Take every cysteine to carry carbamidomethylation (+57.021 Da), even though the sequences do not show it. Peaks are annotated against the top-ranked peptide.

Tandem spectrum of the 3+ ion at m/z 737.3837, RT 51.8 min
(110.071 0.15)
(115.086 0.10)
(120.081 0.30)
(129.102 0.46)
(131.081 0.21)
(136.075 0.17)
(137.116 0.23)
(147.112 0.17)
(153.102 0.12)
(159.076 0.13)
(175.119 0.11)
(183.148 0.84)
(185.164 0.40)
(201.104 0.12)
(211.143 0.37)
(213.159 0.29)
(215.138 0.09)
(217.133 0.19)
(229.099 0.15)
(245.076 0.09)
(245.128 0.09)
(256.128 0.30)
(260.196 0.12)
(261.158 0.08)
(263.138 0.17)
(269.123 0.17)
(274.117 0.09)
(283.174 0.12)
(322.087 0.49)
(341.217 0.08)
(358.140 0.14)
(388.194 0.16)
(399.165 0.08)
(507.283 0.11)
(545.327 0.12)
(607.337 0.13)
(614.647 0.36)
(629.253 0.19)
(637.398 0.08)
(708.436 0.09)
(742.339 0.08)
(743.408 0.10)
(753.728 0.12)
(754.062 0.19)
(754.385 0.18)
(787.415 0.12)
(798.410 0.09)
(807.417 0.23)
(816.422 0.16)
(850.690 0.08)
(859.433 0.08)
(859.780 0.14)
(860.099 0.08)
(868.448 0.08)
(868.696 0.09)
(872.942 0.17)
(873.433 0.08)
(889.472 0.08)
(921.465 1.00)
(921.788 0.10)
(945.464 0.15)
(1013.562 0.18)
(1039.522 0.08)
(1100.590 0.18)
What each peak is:
mz,ion
147.112,y1 +K
260.196,y2 +L
545.327,y5 +EGV
1013.562,y9
507.283,y9^2
1100.590,y10 +S
607.337,y11^2 +I
807.417,y15^2
872.942,y16^2 +M
921.465,y17^2 +P
159.076,b2 +SA
256.128,b3 +P
129.102,y1-H2O
798.410,y15-H2O^2
131.081,a2
358.140,internal-PME
629.253,internal-PMEGVD
Peptide: SAPLPMEGVDISPKQDEGVLK
Probability correct: 0.99
Calculated monoisotopic mass: 2209.1300 Da
Taxon: Homo sapiens
Measured neutral mass: 2209.129 Da
Stretches of unproven order: S1-A2, E7-D10, P13-D16, E17-V19

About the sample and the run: The sample was prepared from Homo sapiens. Recorded for this sample: material: cell lysate; method: SILAC, Q Exactive; silac pair: MCF-10A vs MCF-7. Fragmentation | HCD.